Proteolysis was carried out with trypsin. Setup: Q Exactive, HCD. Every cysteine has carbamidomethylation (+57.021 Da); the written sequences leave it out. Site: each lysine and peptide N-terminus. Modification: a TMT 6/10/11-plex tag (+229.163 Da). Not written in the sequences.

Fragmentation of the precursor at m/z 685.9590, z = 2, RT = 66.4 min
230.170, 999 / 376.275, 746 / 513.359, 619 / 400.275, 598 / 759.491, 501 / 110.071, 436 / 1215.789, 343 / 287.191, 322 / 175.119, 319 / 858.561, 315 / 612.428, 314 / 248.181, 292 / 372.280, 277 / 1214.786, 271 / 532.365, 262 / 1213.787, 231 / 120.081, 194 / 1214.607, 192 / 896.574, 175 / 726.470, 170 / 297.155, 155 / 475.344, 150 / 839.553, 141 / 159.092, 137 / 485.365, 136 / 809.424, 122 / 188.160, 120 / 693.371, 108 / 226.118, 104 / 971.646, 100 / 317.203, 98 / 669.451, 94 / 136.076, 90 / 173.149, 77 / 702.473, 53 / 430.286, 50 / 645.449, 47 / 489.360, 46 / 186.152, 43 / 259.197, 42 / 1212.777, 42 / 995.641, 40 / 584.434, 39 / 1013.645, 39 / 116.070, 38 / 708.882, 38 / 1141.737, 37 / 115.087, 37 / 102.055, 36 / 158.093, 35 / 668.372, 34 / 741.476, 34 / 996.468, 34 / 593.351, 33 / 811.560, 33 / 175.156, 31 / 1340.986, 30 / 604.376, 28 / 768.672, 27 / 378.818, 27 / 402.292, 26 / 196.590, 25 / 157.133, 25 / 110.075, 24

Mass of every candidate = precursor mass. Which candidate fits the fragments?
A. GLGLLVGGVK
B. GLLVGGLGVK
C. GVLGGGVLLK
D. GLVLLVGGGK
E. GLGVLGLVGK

GLLVGGLGVK, choice B. Count of matched b and y ions: 9 for A, 17 for B, 4 for C, 7 for D and 11 for E.

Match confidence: confident, 99%
Annotated peaks:
ion	m/z
y1	376.28
y2	475.34
y3	532.37
y4	645.45
y5	702.47
y6	759.49
y7	858.56
y8	971.65
b1	287.19
b2	400.28
b3	513.36
b4	612.43
b5	669.45
b6	726.47
b7	839.55
b8	896.57
b9	995.64
a1	259.20
a2	372.28
a3	485.37
a4	584.43
a7	811.56
tag ion	230.17